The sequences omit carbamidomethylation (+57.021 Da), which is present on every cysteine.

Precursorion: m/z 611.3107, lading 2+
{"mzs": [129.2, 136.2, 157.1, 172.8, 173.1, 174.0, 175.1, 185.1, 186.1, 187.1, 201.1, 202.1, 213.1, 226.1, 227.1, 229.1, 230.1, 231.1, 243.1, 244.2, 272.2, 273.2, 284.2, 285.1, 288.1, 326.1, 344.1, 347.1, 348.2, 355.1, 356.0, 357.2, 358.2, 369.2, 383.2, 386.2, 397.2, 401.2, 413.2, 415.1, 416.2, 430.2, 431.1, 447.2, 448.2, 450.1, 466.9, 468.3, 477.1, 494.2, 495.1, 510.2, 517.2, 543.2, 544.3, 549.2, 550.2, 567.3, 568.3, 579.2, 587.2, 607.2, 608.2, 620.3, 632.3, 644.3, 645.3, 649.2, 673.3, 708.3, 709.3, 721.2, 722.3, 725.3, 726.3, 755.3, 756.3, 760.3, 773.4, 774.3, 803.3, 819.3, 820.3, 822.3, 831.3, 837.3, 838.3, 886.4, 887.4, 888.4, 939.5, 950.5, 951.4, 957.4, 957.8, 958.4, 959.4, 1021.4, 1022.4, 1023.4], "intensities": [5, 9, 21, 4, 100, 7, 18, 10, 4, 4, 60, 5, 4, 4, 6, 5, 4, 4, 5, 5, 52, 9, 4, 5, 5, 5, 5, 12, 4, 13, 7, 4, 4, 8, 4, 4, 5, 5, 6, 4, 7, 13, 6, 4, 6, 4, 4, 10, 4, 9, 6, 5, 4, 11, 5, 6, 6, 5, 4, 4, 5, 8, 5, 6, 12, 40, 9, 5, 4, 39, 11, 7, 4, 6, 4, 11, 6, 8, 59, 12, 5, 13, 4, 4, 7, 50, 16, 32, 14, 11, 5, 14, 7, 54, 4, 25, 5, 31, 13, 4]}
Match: SIALETLM[Oxidation]GDR
Certainty: near certain, 99%
Not ruled out: none in contention
Elemental formula: C50H88N14O19S | Calculated monoisotopic mass: 1220.6071 Da | Precursor error: -0.2 ppm | Intensity explained: 41% | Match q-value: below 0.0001 | Organism: Trichodesmium erythraeum | Measured neutral mass: 1220.607 Da | Order taken from the database: S1-I2, G9-D10
Marked peaks: 175.1 (y1+); 347.1 (y3+); 494.2 (y4+); 607.2 (y5+); 708.3 (y6+); 837.3 (y7+); 950.5 (y8+); 1021.4 (y9+); 201.1 (b2+); 272.2 (b3+); 157.1 (y1-H2O+); 819.3 (y7-H2O+); 173.1 (a2+); 709.3 (y6+ M+1); 838.3 (y7+ M+1); 951.4 (y8+ M+1); 1022.4 (y9+ M+1)

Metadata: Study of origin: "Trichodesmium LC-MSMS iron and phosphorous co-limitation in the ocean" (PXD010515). The sample was sourced from Trichodesmium erythraeum IMS101. Sample conditions: strain: IMS101. Enzyme used for proteolysis: trypsin. The peptides were measured on Orbitrap Fusion. Fragments were measured at unit resolution, so match them within 0.5 m/z.